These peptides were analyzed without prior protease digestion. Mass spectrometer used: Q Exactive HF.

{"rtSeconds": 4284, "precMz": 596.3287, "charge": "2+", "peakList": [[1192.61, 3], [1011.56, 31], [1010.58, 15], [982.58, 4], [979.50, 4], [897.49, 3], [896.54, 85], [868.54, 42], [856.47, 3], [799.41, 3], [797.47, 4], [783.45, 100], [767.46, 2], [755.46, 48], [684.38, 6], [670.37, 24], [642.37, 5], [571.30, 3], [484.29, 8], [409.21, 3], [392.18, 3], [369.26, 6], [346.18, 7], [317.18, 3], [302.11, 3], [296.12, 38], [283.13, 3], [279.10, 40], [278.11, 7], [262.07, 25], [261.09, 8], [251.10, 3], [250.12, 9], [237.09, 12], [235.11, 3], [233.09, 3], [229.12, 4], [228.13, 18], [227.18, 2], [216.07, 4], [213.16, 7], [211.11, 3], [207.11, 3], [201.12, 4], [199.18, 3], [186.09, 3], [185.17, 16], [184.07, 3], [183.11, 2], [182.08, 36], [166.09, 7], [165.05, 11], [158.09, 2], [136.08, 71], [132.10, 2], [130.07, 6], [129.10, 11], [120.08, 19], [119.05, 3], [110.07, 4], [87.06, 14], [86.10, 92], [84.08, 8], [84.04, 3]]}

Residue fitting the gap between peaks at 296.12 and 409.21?
They sit 113.09 apart, and that matches leucine or isoleucine (L/I) (residue mass 113.08).

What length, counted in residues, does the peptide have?
Length: 9 residues.

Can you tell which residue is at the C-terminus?
Tyrosine (Y).

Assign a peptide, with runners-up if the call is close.
VIRDWLLNY
Chance of being right: 99%

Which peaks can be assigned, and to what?
ion	m/z
immonium L/I	86.10
immonium N	87.06
immonium Y	136.08
y1	182.08
a2	185.17
int LL-CO	199.18
b2	213.16
int LL	227.18
int LN	228.13
y2-H2O	278.11
y2-NH3	279.10
y2	296.12
int DW	302.11
b3	369.26
y3-NH3	392.18
y3	409.21
b4	484.29
int IRDW	571.30
a5	642.37
b5	670.37
a6	755.46
b6	783.45
a7	868.54
b7	896.54
y7	979.50
a8	982.58
b8	1010.58

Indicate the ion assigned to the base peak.
mz=783.45; ion=b6; description=the first 6 residues (VIRDWL), charge 1+